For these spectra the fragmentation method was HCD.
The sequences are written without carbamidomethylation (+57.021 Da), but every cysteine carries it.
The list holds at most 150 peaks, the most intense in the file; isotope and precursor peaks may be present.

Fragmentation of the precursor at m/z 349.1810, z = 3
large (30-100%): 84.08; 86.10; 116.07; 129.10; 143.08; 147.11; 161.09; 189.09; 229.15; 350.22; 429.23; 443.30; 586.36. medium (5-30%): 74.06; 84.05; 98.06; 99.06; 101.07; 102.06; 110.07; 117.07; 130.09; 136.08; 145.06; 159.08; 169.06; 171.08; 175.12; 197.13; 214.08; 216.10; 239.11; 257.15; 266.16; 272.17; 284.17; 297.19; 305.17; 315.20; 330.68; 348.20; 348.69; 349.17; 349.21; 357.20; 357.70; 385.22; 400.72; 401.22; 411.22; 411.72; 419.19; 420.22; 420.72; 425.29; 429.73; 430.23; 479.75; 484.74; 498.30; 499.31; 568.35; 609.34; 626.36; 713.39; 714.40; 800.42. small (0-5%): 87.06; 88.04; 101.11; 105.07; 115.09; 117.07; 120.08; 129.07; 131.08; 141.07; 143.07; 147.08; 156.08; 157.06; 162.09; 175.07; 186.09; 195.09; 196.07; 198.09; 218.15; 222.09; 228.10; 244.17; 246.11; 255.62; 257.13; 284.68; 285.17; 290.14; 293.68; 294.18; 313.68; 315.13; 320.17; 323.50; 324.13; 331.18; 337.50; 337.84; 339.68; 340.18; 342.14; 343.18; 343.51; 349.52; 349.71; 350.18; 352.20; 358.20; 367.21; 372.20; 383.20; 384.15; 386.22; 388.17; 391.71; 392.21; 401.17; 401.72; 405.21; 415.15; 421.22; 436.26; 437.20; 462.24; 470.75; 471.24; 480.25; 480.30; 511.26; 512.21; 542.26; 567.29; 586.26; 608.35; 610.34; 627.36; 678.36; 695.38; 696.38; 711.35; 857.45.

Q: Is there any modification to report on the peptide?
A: No, none to report.

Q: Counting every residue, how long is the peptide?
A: 10 amino acid residues.

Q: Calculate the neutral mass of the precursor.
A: Subtract 1.00728 from the m/z and multiply the result by 3: 1044.521 Da.

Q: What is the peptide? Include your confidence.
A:
1. STGSSQLTHK | 99%

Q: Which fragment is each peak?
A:
- 86.10: imm(L/I)
- 161.09: a2+
- 429.23: y8++
- 84.08: imm(K-NH3)
- 129.10: y1-H2O+
- 147.11: y1+
- 189.09: b2+
- 84.05: imm(Q-NH3)
- 385.22: y3+
- 498.30: y4+
- 713.39: y6+
- 357.20: y6++
- 145.06: int. GS
- 284.17: y2+
- 74.06: y1++
- 400.72: y7++
- 429.73: y8++ iso1
- 130.09: y1-NH3+
- 117.07: int. GS-CO
- 110.07: imm(H)
- 239.11: int. TH
- 420.22: y8-H2O++
- 159.08: int. TG
- 479.75: y9++
- 626.36: y5+
- 101.07: imm(Q)
- 401.22: y7++ iso1
- 609.34: y5-NH3+
- 305.17: y5-NH3++
- 430.23: int. SQLT
- 216.10: int. SQ
- 714.40: y6+ iso1
- 266.16: y2-H2O+
- 357.70: y6++ iso1
- 800.42: y7+
- 499.31: y4+ iso1
- 171.08: b2-H2O+
- 228.10: b3-H2O+
- 101.11: imm(K)
- 343.18: parent-H2O+++
- 343.51: parent-H2O+++ iso1
- 131.08: int. TG-CO
- 470.75: y9-H2O++
- 392.21: y7-NH3++
- 471.24: y9-H2O++ iso1
- 315.13: b4-H2O+
- 162.09: a2+ iso1
- 386.22: y3+ iso1
- 610.34: y5-NH3+ iso1
- 608.35: y5-H2O+
- 141.07: int. TG-H2O
- 246.11: b3+
- 175.07: int. SS
- 391.71: y7-H2O++
- 198.09: int. SQ-H2O
- 367.21: y3-H2O+
- 285.17: y2+ iso1
- 147.08: int. SS-CO
- 627.36: y5+ iso1
- 695.38: y6-H2O+
- 401.72: y7++ iso2
- 157.06: int. SS-H2O
- 857.45: y8+
- 320.17: y9+++
- 352.20: int. LTH
- 313.68: y5++
- 358.20: y6++ iso2